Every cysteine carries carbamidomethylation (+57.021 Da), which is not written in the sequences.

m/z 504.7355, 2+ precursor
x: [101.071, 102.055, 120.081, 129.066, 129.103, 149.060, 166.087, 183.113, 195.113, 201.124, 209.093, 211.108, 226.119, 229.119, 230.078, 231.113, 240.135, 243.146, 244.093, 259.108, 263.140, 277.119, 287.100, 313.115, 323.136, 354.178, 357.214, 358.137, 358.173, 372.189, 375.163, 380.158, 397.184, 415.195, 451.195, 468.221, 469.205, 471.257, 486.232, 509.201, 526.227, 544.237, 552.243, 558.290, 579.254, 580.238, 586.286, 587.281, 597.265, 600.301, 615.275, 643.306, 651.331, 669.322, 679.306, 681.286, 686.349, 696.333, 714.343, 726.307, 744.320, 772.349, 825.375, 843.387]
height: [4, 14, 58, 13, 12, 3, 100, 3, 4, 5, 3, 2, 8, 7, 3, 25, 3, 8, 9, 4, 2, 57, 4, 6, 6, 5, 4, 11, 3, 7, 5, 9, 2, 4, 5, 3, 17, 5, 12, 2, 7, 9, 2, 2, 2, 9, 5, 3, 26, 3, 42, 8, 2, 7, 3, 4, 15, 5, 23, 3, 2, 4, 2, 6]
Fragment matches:
mz,ion
166.087,y1 +F
651.331,y5
129.066,b2 +AG
244.093,b3 +D
358.137,b4 +N
486.232,b5 +K
615.275,b6 +E
714.343,b7 +V
843.387,b8 +E
277.119,y2-18
468.221,b5-18
469.205,b5-17
597.265,b6-18
696.333,b7-18
825.375,b8-18
101.071,a2
587.281,a6
686.349,a7
201.124,int(EV-28)
211.108,int(EV-18)
229.119,int(EV)
230.078,int(DN)
243.146,int(NK)
287.100,int(GDN)
354.178,int(NKE-18)
357.214,int(KEV)
358.173,int(DNK)
372.189,int(NKE)
415.195,int(GDNK)
471.257,int(NKEV)
102.055,imm(E)
120.081,imm(F)
First choice: AGDNKEVEF
Probability correct: 99%
Elemental formula: C43H65N11O17 | Calculated mass: 1007.4560 Da | Precursor mass error: +0.5 ppm | Protein's organism: Caenorhabditis elegans | Observed mass: 1007.456 Da | Peptide ends: one end was not made by the enzyme | Order taken from the database: A1-G2

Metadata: The biological material was derived from Caenorhabditis elegans. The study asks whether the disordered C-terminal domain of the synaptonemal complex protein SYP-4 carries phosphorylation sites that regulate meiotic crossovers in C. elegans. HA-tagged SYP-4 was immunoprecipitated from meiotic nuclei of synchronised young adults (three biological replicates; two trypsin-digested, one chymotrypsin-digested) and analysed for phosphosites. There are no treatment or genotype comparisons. Sample details: strain: syp-4::ha(ie29); gfp::cosa-1(meIs8); genotype: HA-tagged SYP-4, GFP-tagged COSA-1; material: meiotic nuclei from germline; time: young adult (48 hours after L1); medium: peptone-enriched nematode growth medium with E. coli OP50; treatment: bait: anti-HA antibody (SYP-4::HA); extract: anti-HA immunoprecipitation, in-gel digestion. Digestion was done with chymotrypsin.